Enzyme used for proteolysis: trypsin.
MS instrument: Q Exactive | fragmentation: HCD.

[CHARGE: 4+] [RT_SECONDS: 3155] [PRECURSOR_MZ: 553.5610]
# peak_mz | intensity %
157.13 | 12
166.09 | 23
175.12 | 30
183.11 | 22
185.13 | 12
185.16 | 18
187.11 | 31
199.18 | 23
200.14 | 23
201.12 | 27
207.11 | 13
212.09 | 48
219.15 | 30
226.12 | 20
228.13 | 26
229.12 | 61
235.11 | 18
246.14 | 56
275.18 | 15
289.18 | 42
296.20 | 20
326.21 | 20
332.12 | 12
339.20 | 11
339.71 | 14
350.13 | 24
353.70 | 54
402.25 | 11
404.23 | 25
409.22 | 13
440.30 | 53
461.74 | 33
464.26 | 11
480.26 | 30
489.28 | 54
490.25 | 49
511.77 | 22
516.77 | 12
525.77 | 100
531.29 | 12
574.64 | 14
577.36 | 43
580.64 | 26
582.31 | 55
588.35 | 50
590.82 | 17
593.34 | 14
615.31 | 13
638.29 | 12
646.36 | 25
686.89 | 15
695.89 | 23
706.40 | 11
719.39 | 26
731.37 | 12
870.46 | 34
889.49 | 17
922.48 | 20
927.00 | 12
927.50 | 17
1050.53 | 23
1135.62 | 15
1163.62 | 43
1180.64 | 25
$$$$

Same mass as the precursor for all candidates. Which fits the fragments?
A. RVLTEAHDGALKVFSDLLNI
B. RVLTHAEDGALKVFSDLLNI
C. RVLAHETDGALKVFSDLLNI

C: RVLAHETDGALKVFSDLLNI.

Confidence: very strong, 99%
Peak labels: 157.13 [internal LA-CO] | 185.13 [internal LA] | 207.11 [internal FS-CO] | 228.13 [y2-H2O] | 229.12 [y2-NH3] | 235.11 [internal FS] | 246.14 [y2] | 289.18 [b5++] | 332.12 [internal FSD-H2O] | 350.13 [internal FSD] | 353.70 [b6++] | 404.23 [b7++] | 440.30 [b4] | 461.74 [b8++] | 464.26 [b13+++] | 490.25 [b9++] | 516.77 [b10-H2O++] | 525.77 [b10++] | 577.36 [b5] | 580.64 [b16+++] | 582.31 [b11++] | 646.36 [b12++] | 686.89 [b13-H2O++] | 695.89 [b13++] | 706.40 [b6] | 870.46 [b16++] | 922.48 [b8] | 927.00 [b17++] | 927.50 [b17++ isotope] | 1050.53 [b10] | 1135.62 [a11] | 1163.62 [b11]